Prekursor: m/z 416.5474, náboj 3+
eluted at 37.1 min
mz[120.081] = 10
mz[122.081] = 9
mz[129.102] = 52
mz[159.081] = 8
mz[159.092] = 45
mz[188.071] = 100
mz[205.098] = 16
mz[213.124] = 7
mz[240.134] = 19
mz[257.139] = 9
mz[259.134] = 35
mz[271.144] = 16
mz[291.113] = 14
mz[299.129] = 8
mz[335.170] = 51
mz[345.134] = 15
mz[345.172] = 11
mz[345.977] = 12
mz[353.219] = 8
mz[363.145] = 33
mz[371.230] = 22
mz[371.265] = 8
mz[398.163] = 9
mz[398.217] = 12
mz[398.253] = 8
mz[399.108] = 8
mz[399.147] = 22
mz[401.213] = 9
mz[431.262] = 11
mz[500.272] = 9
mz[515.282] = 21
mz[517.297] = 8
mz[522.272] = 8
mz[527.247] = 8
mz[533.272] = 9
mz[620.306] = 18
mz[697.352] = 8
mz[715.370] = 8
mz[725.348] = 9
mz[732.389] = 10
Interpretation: KEIEQSKEAW (0.99)
Mods: none; Share of listed intensity explained: 24%; Bonds covered: 5 of 9; Organism: Homo sapiens; Precursor neutral mass: 1246.620 Da; Order taken from the database: K1-I3, K7-A9
Fragment ions: imm. W at 159.092; b3 at 371.230; b2-H2O at 240.134; y5 at 620.306; y1 at 205.098; b4 at 500.272; y4 at 533.272; b6 at 715.370; b9++ at 522.272; b6-H2O at 697.352; b3-H2O at 353.219

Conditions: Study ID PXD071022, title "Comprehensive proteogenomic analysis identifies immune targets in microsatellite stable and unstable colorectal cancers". The sample analysed here came from Homo sapiens. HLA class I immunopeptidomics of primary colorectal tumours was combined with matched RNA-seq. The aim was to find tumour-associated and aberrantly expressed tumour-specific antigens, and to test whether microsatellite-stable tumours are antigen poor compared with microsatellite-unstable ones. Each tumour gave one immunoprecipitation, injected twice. Experimental condition: material: primary tumor tissue (sigmoid colon); clinical group: colon adenocarcinoma; extract: HLA class I peptides (W6/32 immunoprecipitation). No protease digestion was performed before the peptides were measured. Instrument used: Orbitrap Ascend.